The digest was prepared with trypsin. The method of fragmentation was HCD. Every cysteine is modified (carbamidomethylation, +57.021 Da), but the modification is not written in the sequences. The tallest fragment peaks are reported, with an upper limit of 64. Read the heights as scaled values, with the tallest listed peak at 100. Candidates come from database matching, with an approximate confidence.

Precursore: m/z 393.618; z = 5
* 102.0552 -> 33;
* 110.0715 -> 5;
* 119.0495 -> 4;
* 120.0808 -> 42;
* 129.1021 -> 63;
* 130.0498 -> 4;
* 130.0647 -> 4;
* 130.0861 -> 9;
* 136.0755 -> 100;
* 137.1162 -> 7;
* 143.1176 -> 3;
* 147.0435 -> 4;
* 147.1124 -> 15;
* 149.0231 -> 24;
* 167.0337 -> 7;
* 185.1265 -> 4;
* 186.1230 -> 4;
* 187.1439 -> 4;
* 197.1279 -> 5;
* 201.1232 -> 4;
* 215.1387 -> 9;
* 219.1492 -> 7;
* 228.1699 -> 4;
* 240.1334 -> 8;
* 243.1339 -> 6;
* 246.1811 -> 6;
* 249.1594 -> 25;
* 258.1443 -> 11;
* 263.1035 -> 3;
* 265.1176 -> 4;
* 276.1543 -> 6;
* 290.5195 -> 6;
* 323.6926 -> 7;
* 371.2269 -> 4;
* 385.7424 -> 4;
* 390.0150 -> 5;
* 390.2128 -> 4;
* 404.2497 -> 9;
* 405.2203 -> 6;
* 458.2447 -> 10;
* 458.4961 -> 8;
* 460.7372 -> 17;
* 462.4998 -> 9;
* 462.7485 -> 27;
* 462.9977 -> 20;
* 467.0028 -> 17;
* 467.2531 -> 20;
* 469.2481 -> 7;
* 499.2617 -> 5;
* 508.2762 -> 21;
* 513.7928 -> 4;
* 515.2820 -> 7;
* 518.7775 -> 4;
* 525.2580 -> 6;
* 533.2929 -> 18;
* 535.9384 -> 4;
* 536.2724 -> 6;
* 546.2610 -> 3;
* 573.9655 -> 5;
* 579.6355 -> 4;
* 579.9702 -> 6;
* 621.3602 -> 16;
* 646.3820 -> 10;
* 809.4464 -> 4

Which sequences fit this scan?
VKLEGKELEEYLEKEK (confidence 99%)

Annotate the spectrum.
136.0755 immonium Y, 129.1021 y1-H2O, 102.0552 immonium E, 533.2929 y4, 460.7372 y7-H2O(2+), 147.1124 y1, 258.1443 y2-H2O, 646.3820 y5, 404.2497 y3, 130.0861 y1-NH3, 515.2820 y4-H2O, 323.6926 y5(2+), 276.1543 y2, 525.2580 y8-H2O(2+), 405.2203 y6(2+), 579.9702 y14(3+) iso1, 390.0150 prec-H2O(5+), 390.2128 prec-NH3(5+), 228.1699 b2, 513.7928 b9(2+), 371.2269 internal KLE, 579.6355 y14(3+), 809.4464 y6

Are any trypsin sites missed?
The sequence shows 3: after K2, K6 and K14.

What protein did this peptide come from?
Cleavage and polyadenylation specificity factor subunit 2 (CPSF2, Q9P2I0), residues 385 to 400.

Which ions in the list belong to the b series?
b2 and b9.